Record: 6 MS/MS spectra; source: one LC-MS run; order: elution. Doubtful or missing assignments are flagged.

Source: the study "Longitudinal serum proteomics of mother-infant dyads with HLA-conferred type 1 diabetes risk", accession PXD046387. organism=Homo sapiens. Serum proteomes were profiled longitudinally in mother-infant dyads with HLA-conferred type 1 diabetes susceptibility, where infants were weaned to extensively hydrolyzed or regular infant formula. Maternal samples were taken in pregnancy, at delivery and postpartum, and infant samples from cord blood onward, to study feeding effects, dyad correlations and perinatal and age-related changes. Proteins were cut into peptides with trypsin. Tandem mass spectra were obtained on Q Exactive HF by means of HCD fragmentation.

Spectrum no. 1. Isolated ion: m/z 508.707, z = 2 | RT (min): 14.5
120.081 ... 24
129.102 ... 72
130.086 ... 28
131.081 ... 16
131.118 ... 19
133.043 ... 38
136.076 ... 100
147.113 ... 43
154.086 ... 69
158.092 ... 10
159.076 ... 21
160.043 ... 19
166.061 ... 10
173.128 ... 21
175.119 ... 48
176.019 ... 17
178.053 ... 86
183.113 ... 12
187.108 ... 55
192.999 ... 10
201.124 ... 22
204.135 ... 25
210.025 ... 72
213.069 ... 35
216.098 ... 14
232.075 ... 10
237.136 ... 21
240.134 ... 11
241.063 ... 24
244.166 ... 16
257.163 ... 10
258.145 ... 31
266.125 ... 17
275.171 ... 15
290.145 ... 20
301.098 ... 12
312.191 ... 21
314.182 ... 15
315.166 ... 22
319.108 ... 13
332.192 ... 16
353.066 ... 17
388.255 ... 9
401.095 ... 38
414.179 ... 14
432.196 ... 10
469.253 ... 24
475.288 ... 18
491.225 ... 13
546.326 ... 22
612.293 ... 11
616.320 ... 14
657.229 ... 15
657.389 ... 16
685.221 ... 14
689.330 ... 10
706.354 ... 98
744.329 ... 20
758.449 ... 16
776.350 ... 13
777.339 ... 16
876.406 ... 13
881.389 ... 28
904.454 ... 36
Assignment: C(+39.99)PC(+57.02)FHQGK
Estimated confidence: more likely than not, 75%
Close rivals: none in contention
What each peak is:
| m/z | ion |
|---|---|
| 147.11 | y1+ |
| 204.14 | y2+ |
| 332.19 | y3+ |
| 469.25 | y4+ |
| 616.32 | y5+ |
| 776.35 | y6+ |
| 241.06 | b2+ |
| 401.10 | b3+ |
| 685.22 | b5+ |
| 129.10 | y1-H2O+ |
| 130.09 | y1-NH3+ |
| 187.11 | y2-NH3+ |
| 314.18 | y3-H2O+ |
| 315.17 | y3-NH3+ |
| 213.07 | a2+ |
| 657.23 | a5+ |
| 120.08 | F immonium |
| 133.04 | C(cam) immonium |

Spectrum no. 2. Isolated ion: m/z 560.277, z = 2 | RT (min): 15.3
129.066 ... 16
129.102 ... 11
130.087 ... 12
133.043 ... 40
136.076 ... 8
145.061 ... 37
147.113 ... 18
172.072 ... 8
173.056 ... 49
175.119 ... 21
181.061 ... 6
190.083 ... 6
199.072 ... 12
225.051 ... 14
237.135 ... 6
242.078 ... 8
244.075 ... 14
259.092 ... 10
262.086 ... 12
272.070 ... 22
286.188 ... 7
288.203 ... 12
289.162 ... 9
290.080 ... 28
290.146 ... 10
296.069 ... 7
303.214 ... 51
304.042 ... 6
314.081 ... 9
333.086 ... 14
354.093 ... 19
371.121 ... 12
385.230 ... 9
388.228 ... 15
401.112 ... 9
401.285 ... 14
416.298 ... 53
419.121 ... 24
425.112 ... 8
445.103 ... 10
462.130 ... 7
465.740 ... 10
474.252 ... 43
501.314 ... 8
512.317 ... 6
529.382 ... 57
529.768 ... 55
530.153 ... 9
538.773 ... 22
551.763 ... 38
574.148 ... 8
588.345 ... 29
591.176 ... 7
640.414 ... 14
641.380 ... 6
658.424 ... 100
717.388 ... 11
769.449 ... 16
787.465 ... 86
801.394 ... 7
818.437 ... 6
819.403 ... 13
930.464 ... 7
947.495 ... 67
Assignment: (+43.01)-EC(+57.02)EEIIRK
Estimated confidence: highly likely, 90%
Close rivals: none in contention
What each peak is:
| m/z | ion |
|---|---|
| 147.11 | y1+ |
| 303.21 | y2+ |
| 416.30 | y3+ |
| 529.38 | y4+ |
| 658.42 | y5+ |
| 787.47 | y6+ |
| 947.50 | y7+ |
| 474.25 | y7++ |
| 173.06 | b1+ |
| 333.09 | b2+ |
| 462.13 | b3+ |
| 591.18 | b4+ |
| 129.10 | y1-H2O+ |
| 130.09 | y1-NH3+ |
| 286.19 | y2-NH3+ |
| 640.41 | y5-H2O+ |
| 769.45 | y6-H2O+ |
| 385.23 | y6-H2O++ |
| 930.46 | y7-NH3+ |
| 465.74 | y7-NH3++ |
| 145.06 | a1+ |
| 551.76 | parent-NH3++ |
| 259.09 | int. EE |
| 262.09 | int. C(+57.02)E-CO |
| 272.07 | int. C(+57.02)E-H2O |
| 290.08 | int. C(+57.02)E |
| 401.11 | int. C(+57.02)EE-H2O |
| 419.12 | int. C(+57.02)EE |
| 512.32 | int. EIIR |
| 133.04 | C(cam) immonium |

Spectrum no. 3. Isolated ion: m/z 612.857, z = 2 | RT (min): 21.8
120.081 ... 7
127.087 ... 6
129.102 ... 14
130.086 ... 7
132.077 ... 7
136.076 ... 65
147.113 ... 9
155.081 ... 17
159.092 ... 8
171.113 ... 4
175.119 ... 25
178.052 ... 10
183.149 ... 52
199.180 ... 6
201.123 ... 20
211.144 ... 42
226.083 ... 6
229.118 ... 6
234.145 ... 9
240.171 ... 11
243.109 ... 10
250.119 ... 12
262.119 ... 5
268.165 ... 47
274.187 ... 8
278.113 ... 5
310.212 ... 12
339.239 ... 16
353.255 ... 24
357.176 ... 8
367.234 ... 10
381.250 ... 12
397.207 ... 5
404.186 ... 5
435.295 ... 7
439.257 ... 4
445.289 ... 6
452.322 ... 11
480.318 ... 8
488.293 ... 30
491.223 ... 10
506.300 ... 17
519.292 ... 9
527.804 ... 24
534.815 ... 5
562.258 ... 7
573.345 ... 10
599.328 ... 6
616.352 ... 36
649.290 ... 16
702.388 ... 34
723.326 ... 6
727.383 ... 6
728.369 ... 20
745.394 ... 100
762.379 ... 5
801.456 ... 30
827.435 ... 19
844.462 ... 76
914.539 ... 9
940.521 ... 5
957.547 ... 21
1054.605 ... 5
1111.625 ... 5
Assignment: LGPLVEQGR(+0.98)VR
Estimated confidence: highly likely, 90%
Close rivals: none in contention
What each peak is:
| m/z | ion |
|---|---|
| 175.12 | y1+ |
| 274.19 | y2+ |
| 488.29 | y4+ |
| 616.35 | y5+ |
| 745.39 | y6+ |
| 844.46 | y7+ |
| 957.55 | y8+ |
| 1054.61 | y9+ |
| 527.80 | y9++ |
| 1111.63 | y10+ |
| 171.11 | b2+ |
| 268.17 | b3+ |
| 381.25 | b4+ |
| 480.32 | b5+ |
| 599.33 | y5-NH3+ |
| 727.38 | y6-H2O+ |
| 728.37 | y6-NH3+ |
| 827.44 | y7-NH3+ |
| 940.52 | y8-NH3+ |
| 519.29 | y9-NH3++ |
| 240.17 | a3+ |
| 353.26 | a4+ |
| 452.32 | a5+ |
| 127.09 | int. GP-CO |
| 155.08 | int. GP |
| 183.15 | int. PL-CO |
| 201.12 | int. VE-CO |
| 211.14 | int. PL |
| 229.12 | int. VE |
| 310.21 | int. PLV |
| 357.18 | int. VEQ |
| 367.23 | int. GPLV |
| 439.26 | int. PLVE |

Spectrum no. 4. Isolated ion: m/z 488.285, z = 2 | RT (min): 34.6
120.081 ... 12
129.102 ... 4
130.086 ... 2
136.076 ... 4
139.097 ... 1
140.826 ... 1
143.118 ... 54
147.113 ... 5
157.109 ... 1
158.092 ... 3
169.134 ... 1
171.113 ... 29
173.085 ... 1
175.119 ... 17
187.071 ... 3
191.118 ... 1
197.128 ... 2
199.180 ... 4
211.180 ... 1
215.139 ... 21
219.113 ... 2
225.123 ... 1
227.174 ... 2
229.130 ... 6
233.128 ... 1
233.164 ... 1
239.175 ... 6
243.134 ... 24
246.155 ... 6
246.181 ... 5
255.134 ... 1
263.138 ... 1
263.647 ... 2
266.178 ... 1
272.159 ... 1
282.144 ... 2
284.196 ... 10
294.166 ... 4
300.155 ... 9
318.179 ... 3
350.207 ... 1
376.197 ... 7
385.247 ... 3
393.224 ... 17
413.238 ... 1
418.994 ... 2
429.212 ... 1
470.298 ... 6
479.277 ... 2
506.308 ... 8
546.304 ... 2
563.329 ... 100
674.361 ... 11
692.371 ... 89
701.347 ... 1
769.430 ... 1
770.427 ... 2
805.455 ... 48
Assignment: LIGEAVFAR
Estimated confidence: almost certain, 99%
Close rivals: none in contention
What each peak is:
| m/z | ion |
|---|---|
| 175.12 | y1+ |
| 246.16 | y2+ |
| 393.22 | y3+ |
| 563.33 | y5+ |
| 692.37 | y6+ |
| 227.17 | b2+ |
| 284.20 | b3+ |
| 413.24 | b4+ |
| 157.11 | y1-H2O+ |
| 158.09 | y1-NH3+ |
| 229.13 | y2-NH3+ |
| 376.20 | y3-NH3+ |
| 546.30 | y5-NH3+ |
| 674.36 | y6-H2O+ |
| 199.18 | a2+ |
| 479.28 | parent-H2O++ |
| 143.12 | int. IG-CO |
| 171.11 | int. IG |
| 187.07 | int. GE |
| 191.12 | int. FA-CO |
| 219.11 | int. FA |
| 282.14 | int. IGE-H2O |
| 300.16 | int. IGE |
| 318.18 | int. AVF |
| 120.08 | F immonium |

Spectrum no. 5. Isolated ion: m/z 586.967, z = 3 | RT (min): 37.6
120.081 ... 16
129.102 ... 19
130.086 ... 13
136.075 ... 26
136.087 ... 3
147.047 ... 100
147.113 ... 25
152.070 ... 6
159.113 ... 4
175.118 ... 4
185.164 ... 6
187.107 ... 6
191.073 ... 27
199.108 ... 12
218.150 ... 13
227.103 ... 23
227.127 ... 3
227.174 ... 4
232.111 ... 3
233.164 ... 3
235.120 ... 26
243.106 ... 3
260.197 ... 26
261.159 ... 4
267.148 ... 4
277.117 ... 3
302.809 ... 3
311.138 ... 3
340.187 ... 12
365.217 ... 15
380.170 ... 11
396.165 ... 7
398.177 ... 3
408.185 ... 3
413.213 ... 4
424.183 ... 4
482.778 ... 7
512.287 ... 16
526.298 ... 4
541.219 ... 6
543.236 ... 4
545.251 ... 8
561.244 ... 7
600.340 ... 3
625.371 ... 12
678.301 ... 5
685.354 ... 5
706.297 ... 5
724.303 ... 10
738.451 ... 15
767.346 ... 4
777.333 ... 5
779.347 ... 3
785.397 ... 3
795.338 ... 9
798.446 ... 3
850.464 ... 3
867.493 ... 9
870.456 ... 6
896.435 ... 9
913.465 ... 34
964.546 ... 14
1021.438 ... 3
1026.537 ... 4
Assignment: unassigned

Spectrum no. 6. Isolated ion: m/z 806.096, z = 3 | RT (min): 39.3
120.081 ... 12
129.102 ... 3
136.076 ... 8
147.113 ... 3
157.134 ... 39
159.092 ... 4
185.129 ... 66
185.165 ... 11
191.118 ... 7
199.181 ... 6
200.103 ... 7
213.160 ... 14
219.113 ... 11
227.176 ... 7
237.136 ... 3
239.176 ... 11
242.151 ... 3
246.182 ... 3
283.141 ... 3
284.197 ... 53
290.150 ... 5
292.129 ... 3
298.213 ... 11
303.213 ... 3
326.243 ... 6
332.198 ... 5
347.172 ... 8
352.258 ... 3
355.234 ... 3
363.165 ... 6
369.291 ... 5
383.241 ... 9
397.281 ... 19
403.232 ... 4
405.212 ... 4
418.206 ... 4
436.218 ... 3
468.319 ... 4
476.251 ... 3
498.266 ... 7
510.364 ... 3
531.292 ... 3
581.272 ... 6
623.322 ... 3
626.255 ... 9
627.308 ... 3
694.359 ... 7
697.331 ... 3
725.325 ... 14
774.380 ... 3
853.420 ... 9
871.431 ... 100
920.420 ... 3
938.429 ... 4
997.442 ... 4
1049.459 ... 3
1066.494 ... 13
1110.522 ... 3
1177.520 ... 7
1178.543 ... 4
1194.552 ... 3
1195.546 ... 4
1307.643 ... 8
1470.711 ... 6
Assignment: unknown